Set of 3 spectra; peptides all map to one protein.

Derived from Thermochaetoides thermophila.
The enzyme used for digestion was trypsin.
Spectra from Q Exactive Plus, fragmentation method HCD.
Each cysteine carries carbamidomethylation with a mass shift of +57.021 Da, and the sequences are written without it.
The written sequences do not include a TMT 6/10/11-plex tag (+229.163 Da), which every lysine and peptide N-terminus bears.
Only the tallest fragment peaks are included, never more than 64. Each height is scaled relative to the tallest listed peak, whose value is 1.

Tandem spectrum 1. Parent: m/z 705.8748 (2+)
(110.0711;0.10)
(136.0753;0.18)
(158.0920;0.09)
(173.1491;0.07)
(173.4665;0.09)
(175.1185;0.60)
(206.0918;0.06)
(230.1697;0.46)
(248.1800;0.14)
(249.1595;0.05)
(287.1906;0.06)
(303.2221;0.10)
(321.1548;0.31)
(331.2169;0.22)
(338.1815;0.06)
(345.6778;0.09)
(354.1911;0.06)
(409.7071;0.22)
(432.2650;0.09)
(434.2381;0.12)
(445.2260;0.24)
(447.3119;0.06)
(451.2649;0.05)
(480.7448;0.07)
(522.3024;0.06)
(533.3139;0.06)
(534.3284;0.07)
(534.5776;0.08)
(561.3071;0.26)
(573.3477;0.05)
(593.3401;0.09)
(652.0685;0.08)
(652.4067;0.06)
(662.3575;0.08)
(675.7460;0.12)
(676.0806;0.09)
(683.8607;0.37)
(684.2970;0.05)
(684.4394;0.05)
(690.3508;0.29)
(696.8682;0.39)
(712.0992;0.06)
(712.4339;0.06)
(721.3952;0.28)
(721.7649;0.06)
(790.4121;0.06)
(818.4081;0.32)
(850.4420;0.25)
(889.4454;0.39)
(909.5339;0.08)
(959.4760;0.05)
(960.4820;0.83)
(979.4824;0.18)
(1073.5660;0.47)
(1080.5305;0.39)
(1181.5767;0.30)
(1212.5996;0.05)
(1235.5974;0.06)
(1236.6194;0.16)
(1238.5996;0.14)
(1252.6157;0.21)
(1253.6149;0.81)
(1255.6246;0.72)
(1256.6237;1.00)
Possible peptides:
* TTEEQAALYR	high
Fragment annotation:
y(1): 175.1185
y(2): 338.1815
y(3): 451.2649
y(4): 522.3024
y(5): 593.3401
y(6): 721.3952
y(7): 850.4420
y(8): 979.4824
y(9): 1080.5305
b(1): 331.2169
b(2): 432.2650
b(3): 561.3071
b(4): 690.3508
b(5): 818.4081
b(6): 889.4454
b(7): 960.4820
b(8): 1073.5660
b(9): 1236.6194
y(1)-NH3: 158.0920
y(2)-NH3: 321.1548
y(3)-NH3: 434.2381
a(1): 303.2221
a(3): 533.3139
a(4): 662.3575
a(5): 790.4121
parent-H2O++: 696.8682
Y immonium: 136.0753
whole tag: 230.1697

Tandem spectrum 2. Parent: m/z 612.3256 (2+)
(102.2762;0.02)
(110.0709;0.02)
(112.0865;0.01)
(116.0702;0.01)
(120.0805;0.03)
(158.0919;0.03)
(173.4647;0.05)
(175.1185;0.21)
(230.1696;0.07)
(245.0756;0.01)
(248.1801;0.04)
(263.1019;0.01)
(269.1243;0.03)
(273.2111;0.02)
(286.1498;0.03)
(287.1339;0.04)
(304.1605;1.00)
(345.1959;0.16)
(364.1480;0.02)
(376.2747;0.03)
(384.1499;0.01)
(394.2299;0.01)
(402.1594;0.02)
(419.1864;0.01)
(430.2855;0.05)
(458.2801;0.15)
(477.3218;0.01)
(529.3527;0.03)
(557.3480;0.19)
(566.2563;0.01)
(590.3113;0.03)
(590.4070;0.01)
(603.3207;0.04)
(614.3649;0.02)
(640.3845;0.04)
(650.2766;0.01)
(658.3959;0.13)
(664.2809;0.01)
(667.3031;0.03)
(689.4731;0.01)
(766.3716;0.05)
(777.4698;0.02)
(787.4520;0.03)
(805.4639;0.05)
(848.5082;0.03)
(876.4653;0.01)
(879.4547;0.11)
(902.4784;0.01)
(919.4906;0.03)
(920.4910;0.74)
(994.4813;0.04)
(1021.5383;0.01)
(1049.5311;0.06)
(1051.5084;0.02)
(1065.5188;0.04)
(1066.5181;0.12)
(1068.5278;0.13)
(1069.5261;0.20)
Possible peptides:
* DIVTFDER	high
Fragment annotation:
y(1): 175.1185
y(2): 304.1605
y(3): 419.1864
y(4): 566.2563
y(5): 667.3031
y(6): 766.3716
y(7): 879.4547
b(1): 345.1959
b(2): 458.2801
b(3): 557.3480
b(4): 658.3959
b(5): 805.4639
b(6): 920.4910
b(7): 1049.5311
y(1)-NH3: 158.0919
y(2)-H2O: 286.1498
y(2)-NH3: 287.1339
y(3)-NH3: 402.1594
y(5)-NH3: 650.2766
b(4)-H2O: 640.3845
b(5)-H2O: 787.4520
b(6)-H2O: 902.4784
a(2): 430.2855
a(3): 529.3527
a(5): 777.4698
a(7): 1021.5383
parent-H2O++: 603.3207
int DE: 245.0756
int FD: 263.1019
int TFD: 364.1480
R-NH3 immonium: 112.0865
F immonium: 120.0805
whole tag: 230.1696

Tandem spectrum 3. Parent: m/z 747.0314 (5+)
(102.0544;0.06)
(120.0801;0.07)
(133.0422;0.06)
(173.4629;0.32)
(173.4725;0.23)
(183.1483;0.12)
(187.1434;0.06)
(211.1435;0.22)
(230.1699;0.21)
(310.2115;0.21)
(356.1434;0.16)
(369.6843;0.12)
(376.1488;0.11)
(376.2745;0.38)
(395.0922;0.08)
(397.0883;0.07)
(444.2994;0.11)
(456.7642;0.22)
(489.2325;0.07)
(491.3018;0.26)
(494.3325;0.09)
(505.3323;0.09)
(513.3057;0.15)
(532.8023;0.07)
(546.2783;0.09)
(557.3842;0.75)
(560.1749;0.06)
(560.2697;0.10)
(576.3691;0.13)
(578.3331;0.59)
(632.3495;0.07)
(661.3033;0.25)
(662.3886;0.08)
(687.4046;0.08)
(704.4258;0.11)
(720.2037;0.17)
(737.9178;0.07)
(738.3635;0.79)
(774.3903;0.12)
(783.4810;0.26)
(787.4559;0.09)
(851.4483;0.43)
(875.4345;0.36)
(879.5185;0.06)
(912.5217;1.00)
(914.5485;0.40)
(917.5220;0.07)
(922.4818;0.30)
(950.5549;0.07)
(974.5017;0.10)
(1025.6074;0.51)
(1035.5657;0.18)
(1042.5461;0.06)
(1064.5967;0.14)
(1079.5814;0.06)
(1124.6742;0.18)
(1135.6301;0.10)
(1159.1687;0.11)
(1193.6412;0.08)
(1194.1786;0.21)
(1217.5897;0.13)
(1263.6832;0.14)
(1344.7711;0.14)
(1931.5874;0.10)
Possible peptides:
* TILPEELVQAFKPDYIAPLVLALCSDK	high
Fragment annotation:
y(1): 376.2745
y(2): 491.3018
y(3): 578.3331
y(4): 738.3635
y(4)++: 369.6843
y(5): 851.4483
y(6): 922.4818
y(7): 1035.5657
y(10): 1344.7711
b(2): 444.2994
b(3): 557.3842
b(5): 783.4810
b(6): 912.5217
b(7): 1025.6074
b(8): 1124.6742
b(12)++: 914.5485
b(17)++: 1194.1786
int LP-CO: 183.1483
int LP: 211.1435
int PLV: 310.2115
int PEE: 356.1434
int PDY: 376.1488
int PDYI: 489.2325
int PLVLA: 494.3325
int FK: 505.3323
int PDYIA: 560.2697
int AFK: 576.3691
int QAFK: 704.4258
E immonium: 102.0544
F immonium: 120.0801
C(cam) immonium: 133.0422
whole tag: 230.1699

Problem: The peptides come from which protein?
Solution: Peroxisomal hydratase-dehydrogenase-epimerase (CTHT_0039010, G0S3V4, Chaetomium thermophilum).

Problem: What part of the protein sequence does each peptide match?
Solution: TILPEELVQAFKPDYIAPLVLALCSDK (496-522), DIVTFDER (569-576), TTEEQAALYR (787-796).

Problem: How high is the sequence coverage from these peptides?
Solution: In residues: 45 of 892, or 5%.